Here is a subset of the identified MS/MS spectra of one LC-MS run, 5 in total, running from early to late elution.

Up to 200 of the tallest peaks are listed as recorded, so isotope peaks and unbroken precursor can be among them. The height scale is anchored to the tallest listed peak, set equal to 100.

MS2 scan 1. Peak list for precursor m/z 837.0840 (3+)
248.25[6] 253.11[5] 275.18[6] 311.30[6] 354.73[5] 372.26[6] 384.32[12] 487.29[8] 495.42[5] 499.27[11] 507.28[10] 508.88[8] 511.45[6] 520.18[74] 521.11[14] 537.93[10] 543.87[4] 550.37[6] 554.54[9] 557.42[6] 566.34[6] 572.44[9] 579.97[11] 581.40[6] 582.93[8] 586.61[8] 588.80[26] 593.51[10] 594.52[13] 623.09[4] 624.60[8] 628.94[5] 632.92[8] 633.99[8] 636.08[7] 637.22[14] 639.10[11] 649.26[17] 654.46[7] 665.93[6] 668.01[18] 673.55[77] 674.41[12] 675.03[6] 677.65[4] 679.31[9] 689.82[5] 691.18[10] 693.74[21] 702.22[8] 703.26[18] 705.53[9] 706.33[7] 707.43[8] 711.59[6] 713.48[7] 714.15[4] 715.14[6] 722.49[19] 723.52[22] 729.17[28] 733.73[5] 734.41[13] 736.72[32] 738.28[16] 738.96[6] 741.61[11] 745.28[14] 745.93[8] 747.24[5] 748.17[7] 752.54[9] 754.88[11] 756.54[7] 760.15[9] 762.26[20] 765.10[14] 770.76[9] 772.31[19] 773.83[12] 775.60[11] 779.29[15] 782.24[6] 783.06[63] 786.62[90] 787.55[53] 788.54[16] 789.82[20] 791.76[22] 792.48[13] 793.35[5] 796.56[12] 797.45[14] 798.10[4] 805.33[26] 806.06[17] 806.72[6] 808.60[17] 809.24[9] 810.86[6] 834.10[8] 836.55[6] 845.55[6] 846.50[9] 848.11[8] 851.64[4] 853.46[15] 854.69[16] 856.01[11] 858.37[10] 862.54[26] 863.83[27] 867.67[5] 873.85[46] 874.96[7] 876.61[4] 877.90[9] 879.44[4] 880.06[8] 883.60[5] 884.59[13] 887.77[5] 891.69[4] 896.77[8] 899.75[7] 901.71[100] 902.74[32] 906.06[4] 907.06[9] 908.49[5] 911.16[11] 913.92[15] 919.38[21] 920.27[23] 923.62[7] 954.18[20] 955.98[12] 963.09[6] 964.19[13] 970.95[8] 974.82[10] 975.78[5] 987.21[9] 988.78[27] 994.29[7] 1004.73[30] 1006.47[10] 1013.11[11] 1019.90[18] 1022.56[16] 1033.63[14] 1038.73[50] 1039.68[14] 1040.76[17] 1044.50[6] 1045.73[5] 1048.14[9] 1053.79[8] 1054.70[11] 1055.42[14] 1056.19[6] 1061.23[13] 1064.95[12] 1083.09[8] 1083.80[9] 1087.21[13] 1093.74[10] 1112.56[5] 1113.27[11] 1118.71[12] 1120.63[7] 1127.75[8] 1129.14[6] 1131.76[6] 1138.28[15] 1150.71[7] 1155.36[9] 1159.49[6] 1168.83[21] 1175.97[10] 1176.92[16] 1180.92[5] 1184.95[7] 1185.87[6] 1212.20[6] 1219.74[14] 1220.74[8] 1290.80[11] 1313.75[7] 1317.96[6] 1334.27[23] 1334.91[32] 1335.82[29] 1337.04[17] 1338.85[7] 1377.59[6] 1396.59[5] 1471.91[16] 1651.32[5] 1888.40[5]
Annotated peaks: [(487.29, "y4"), (586.61, "y5"), (673.55, "y6"), (786.62, "y7"), (901.71, "y8"), (1038.73, "y9"), (520.18, "y9(2+)"), (1290.80, "y11"), (877.90, "y14(2+)"), (1040.76, "y17(2+)"), (756.54, "b8"), (1334.91, "b12"), (668.01, "b12(2+)"), (1471.91, "b13"), (736.72, "b13(2+)"), (805.33, "b14(2+)"), (862.54, "b15(2+)"), (1118.71, "b20(2+)"), (883.60, "y8-H2O"), (884.59, "y8-NH3"), (311.30, "b4-H2O"), (919.38, "b16(2+) or b9"), (1219.74, "b11 or y21(2+)"), (674.41, "y6 iso1"), (787.55, "y7 iso1"), (902.74, "y8 iso1"), (1039.68, "y9 iso1"), (1335.82, "b12 iso1")]
What it could be:
* AAGETLGRYYHDHHDISVVNVR | 99%

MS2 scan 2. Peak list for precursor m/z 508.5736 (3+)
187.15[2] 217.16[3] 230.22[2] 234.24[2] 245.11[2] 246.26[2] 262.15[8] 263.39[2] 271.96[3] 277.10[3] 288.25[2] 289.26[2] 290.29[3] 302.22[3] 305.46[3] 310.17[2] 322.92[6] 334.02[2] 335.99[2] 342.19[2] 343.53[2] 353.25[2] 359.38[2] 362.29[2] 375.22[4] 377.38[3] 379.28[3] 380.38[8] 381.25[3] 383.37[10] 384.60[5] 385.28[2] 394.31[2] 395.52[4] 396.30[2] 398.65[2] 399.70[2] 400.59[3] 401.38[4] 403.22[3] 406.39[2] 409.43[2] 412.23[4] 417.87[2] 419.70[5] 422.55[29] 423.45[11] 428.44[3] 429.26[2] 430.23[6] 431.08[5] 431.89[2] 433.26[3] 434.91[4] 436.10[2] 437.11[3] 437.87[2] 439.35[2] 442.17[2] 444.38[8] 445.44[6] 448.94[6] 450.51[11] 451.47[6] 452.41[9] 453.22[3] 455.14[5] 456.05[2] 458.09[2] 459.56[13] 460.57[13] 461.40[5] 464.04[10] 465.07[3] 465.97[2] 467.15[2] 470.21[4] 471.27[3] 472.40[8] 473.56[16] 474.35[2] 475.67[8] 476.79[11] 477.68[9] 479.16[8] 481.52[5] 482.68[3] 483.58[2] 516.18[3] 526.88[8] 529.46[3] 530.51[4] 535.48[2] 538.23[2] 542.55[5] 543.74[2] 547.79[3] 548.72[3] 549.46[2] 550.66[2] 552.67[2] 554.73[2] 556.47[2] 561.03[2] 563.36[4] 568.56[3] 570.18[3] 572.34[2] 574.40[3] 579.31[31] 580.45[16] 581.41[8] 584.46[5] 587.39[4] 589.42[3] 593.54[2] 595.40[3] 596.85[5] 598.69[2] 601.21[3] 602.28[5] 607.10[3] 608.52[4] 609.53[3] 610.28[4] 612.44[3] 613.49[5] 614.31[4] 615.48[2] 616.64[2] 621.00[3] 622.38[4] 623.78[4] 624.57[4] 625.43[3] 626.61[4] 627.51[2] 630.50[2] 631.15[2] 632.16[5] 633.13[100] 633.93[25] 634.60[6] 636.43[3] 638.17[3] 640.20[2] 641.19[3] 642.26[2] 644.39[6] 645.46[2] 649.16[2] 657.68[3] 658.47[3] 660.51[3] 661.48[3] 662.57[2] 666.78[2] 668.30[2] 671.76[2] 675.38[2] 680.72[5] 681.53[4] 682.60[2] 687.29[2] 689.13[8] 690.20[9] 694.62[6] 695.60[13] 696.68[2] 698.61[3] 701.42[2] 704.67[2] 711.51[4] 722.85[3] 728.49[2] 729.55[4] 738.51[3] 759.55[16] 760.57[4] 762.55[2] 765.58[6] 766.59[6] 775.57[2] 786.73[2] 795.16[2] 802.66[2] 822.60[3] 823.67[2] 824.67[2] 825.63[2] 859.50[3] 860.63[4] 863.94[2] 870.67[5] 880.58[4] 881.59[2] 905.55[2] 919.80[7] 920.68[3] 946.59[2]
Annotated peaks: [(377.38, "y3"), (579.31, "y5"), (383.37, "y6(2+)"), (880.58, "y7"), (526.88, "y9(2+)"), (472.40, "b4"), (529.46, "b5"), (644.39, "b6"), (759.55, "b7"), (473.56, "b8(2+)"), (444.38, "a4"), (580.45, "y5 iso1"), (645.46, "b6 iso1"), (760.57, "b7 iso1"), (881.59, "y7 iso1")]
What it could be:
* TKELGDDWSDVMK | 99%

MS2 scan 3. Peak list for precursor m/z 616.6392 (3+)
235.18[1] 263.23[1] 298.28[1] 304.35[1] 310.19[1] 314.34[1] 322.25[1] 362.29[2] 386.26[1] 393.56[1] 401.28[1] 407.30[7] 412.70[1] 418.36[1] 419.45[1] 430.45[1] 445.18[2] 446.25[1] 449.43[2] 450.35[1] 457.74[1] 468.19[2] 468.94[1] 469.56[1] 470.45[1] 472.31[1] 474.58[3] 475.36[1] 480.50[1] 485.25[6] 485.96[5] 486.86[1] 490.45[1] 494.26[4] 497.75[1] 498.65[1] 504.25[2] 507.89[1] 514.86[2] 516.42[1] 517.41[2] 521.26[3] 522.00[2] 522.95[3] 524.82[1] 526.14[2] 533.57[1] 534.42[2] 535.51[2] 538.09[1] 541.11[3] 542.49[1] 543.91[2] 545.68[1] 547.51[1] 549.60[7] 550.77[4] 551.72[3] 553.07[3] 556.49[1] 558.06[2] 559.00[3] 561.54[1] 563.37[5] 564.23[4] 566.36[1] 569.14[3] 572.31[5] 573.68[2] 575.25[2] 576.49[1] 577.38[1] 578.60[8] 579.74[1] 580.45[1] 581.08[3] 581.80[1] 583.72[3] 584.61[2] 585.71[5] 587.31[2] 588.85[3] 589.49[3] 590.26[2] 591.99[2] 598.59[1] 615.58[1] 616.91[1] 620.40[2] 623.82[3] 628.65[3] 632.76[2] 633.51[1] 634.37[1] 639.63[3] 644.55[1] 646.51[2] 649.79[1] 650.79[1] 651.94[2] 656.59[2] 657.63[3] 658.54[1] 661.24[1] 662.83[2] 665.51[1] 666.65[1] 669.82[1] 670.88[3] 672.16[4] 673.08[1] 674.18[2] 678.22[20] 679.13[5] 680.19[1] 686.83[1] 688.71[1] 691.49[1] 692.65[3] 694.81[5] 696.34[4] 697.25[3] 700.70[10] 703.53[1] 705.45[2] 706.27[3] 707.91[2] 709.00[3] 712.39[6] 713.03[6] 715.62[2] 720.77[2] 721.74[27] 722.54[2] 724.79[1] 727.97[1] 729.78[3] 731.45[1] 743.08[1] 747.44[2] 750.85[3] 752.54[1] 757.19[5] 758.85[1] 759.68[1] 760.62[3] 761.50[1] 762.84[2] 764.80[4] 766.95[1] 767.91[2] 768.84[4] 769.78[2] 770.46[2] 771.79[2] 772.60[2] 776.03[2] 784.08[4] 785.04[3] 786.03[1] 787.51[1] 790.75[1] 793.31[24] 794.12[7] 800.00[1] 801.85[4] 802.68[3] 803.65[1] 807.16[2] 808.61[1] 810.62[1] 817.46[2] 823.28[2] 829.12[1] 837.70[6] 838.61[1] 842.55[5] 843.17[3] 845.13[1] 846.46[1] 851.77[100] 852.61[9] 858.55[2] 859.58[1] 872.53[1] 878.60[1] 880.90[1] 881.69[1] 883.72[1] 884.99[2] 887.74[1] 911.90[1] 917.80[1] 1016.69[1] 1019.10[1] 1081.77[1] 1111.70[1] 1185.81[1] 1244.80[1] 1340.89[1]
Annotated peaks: [(407.30, "y3"), (494.26, "y4"), (700.70, "y12(2+)"), (793.31, "y14(2+)"), (521.26, "b9(2+)"), (578.60, "b10(2+)"), (678.22, "b12(2+)"), (721.74, "b13(2+)"), (851.77, "b15(2+)"), (696.34, "b6-H2O")]
What it could be:
* MMVSHKDLVDVVSPYQ | 99%

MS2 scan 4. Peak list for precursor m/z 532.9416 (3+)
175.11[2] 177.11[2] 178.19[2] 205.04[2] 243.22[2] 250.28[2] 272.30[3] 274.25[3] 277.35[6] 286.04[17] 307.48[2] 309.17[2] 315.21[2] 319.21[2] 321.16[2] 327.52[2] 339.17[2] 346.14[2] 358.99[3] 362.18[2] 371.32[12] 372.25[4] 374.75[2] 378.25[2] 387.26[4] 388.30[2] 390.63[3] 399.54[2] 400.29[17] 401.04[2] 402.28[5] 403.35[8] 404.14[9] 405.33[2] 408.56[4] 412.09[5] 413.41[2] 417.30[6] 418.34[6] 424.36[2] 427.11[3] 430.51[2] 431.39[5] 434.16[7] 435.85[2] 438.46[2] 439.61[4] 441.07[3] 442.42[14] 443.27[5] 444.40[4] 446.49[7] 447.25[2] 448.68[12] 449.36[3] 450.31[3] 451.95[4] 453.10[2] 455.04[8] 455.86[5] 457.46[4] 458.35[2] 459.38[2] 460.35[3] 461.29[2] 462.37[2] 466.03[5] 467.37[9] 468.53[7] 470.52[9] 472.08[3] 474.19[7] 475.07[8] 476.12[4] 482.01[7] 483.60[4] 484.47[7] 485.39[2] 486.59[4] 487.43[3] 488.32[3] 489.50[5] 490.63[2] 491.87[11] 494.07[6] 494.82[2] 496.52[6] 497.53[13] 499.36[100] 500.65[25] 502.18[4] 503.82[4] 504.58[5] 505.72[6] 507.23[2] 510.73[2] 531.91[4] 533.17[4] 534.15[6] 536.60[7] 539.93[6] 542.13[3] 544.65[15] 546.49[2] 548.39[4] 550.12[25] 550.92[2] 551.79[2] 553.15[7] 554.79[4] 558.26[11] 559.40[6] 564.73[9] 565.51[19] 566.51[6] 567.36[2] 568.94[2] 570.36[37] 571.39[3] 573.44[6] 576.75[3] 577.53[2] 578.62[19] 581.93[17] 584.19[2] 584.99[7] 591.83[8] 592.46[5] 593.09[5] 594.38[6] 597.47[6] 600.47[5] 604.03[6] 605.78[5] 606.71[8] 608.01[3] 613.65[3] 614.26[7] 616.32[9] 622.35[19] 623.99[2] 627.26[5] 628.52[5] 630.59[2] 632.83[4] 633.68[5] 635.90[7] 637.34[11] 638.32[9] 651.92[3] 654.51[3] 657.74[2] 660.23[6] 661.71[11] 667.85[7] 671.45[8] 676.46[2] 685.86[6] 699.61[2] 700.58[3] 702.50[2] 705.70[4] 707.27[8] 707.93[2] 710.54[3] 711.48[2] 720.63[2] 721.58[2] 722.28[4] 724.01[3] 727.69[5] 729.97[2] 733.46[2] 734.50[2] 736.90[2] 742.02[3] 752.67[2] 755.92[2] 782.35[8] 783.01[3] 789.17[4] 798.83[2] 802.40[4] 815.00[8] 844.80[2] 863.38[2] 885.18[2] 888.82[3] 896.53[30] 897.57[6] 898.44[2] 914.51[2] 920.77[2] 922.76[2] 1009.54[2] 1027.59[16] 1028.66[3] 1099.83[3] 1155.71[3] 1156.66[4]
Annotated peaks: [(274.25, "y2"), (371.32, "y3"), (442.42, "y4"), (499.36, "y5"), (570.36, "y6"), (286.04, "y6(2+)"), (565.51, "y11(2+)"), (671.45, "y13(2+)"), (710.54, "b7"), (896.53, "b9"), (448.68, "b9(2+)"), (1027.59, "b10"), (550.12, "b11(2+)"), (578.62, "b12(2+)"), (372.25, "y3 iso1"), (443.27, "y4 iso1"), (571.39, "y6 iso1"), (897.57, "b9 iso1"), (1028.66, "b10 iso1")]
What it could be:
* IAAPDLEDAMAGAPVR | 99%

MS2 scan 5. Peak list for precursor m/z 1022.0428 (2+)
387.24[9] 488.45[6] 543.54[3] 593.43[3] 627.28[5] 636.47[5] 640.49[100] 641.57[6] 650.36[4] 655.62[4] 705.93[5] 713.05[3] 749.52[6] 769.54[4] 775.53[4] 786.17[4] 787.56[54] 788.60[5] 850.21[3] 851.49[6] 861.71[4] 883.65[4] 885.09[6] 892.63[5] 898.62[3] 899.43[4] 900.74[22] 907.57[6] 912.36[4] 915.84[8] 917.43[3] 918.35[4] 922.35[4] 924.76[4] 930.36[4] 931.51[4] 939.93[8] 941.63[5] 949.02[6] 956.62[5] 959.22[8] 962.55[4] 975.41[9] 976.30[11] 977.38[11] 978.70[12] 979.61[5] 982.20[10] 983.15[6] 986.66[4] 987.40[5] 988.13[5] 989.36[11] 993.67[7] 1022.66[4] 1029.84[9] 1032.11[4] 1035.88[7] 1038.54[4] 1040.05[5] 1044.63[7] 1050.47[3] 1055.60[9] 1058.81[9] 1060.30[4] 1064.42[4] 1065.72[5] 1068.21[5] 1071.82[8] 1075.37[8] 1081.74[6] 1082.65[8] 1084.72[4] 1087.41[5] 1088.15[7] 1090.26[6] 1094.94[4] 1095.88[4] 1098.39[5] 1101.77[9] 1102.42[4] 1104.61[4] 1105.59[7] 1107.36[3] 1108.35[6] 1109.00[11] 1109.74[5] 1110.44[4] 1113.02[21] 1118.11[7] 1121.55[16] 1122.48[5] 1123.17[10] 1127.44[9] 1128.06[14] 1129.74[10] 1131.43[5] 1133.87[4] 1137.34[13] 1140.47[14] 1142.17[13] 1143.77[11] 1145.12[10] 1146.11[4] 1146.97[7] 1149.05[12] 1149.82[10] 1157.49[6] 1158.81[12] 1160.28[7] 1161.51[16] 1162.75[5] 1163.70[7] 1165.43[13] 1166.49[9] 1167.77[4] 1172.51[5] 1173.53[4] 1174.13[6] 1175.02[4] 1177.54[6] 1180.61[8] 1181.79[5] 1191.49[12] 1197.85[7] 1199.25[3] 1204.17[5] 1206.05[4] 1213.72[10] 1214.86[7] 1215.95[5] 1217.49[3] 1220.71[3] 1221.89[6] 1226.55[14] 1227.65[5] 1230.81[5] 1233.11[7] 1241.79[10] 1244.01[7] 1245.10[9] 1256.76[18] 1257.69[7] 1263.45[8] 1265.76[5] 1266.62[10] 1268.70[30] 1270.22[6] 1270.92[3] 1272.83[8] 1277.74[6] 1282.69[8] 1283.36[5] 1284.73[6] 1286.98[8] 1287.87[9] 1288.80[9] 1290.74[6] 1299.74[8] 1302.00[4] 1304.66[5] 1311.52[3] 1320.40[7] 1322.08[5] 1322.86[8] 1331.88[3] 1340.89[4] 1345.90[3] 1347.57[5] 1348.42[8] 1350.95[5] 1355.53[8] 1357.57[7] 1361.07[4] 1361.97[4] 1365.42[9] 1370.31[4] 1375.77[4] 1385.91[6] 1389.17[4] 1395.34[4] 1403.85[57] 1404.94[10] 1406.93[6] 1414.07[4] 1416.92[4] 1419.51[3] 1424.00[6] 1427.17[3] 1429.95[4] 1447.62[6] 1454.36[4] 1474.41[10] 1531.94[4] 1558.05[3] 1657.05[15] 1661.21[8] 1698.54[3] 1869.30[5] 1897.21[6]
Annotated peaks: [(387.24, "y3"), (543.54, "y5"), (640.49, "y6"), (787.56, "y7"), (900.74, "y8"), (1029.84, "y9"), (1158.81, "y10"), (1287.87, "y11"), (1416.92, "y12"), (1531.94, "y13"), (1661.21, "y14"), (1143.77, "b10"), (1256.76, "b11"), (1403.85, "b12"), (1657.05, "b15"), (641.57, "y6 iso1"), (788.60, "y7 iso1"), (1257.69, "b11 iso1"), (1288.80, "y11 iso1"), (1404.94, "b12 iso1")]
What it could be:
* VILGEDEEEELFPGVLVR | 90%

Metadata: The sample is from Haloferax volcanii. Nickel-chelating Sepharose affinity eluates dialyzed, trypsin digested, C18 desalted; nanoLC on 50 cm C18 column, Orbitrap Velos Pro, data-dependent CID or HCD MS/MS; Proteome Discoverer SEQUEST search. Recorded for this sample: material: cytoplasmic extract, nickel affinity eluate; extract: His6-tag co-affinity isolation, tryptic digest. Proteolysis was carried out with trypsin. Setup: LTQ Orbitrap Velos, CID. Low-resolution MS/MS; allow 0.5 m/z on fragment masses.